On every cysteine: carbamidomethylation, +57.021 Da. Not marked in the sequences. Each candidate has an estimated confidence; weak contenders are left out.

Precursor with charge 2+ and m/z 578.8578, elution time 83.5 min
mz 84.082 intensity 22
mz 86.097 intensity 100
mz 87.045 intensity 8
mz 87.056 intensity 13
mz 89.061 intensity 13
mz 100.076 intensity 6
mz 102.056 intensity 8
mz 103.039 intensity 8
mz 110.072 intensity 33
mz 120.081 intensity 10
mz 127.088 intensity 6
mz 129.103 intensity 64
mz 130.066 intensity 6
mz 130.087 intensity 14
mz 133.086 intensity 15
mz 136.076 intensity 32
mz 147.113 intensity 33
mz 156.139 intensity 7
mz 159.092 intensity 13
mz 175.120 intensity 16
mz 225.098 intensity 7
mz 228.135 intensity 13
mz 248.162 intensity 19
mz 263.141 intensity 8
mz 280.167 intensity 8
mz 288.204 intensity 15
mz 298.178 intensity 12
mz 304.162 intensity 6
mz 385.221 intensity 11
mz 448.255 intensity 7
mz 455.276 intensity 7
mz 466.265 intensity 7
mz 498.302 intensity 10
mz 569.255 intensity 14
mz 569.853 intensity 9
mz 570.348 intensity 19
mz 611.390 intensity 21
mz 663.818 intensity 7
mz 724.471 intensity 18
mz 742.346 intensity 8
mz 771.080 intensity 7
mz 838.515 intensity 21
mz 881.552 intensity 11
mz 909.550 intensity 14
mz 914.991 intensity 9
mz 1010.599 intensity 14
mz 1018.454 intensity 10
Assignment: RLDLILNATK
Match confidence: 99%
PTMs: none; Molecular formula: C51H93N15O15; Precursor error: +3.0 ppm; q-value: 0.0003; Taxon: Saccharomyces cerevisiae; Residues whose order the peaks leave open: R1-D3
Annotation:
86.097 imm L/I
129.103 y1-H2O
147.113 y1
84.082 imm K-NH3
611.390 b5
838.515 b7
248.162 y2
570.348 precursor-NH3++
724.471 b6
130.087 y1-NH3
1010.599 b9
909.550 b8
228.135 internal LN
87.056 imm N
385.221 b3
881.552 a8
498.302 b4
569.853 precursor-H2O++
455.276 b8++

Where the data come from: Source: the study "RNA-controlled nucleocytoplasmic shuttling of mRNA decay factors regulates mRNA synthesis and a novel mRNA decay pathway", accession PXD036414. The sample was obtained from Saccharomyces cerevisiae. Sample conditions: treatment: anti-FLAG pull-down (bait Xrn1-FLAG); extract: SDS-PAGE in-gel tryptic digest. Proteolysis: trypsin. Data were collected with HCD fragmentation on Q Exactive.